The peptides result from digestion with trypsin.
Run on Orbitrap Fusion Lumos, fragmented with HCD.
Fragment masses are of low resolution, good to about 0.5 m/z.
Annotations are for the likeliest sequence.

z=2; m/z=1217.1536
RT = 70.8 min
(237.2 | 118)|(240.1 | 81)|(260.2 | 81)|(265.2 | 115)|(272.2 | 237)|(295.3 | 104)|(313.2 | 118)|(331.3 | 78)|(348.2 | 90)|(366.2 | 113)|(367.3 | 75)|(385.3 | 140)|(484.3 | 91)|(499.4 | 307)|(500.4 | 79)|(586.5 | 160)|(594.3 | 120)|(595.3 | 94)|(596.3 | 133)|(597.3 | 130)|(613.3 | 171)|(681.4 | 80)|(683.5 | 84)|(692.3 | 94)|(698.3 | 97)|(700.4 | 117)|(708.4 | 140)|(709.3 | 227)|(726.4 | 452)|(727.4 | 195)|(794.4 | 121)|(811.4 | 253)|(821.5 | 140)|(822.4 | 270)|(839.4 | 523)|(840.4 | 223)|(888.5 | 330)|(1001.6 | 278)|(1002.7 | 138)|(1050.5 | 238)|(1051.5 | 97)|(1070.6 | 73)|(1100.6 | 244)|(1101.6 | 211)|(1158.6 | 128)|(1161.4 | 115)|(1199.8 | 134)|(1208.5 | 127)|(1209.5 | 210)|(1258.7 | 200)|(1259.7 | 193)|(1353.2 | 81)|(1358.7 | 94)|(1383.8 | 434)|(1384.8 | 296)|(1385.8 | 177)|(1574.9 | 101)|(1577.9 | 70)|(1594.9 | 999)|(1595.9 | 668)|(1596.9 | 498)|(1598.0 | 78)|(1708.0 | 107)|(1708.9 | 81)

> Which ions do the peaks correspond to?
260.2 y2, 331.3 y3, 499.4 y5, 586.5 y6, 700.4 y7, 888.5 y9, 1001.6 y10, 1100.6 y11, 1199.8 y12, 1383.8 y14, 1594.9 y16, 1708.0 y17, 597.3 b6, 726.4 b7, 839.4 b8, 1050.5 b10, 313.2 y3-18, 385.3 y4-17, 1577.9 y16-17, 708.4 b7-18, 709.3 b7-17, 821.5 b8-18, 822.4 b8-17, 698.3 a7, 811.4 a8, 683.5 y7-17 or y14-18^2+, 1208.5 prec-18^2+, 500.4 y5 iso1, 727.4 b7 iso1, 840.4 b8 iso1, 1002.7 y10 iso1, 1051.5 b10 iso1, 1101.6 y11 iso1, 1384.8 y14 iso1, 1595.9 y16 iso1, 1708.9 y17 iso1

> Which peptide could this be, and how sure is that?
* LPSQGNELPNPSVVLSTNSPAALK | 99%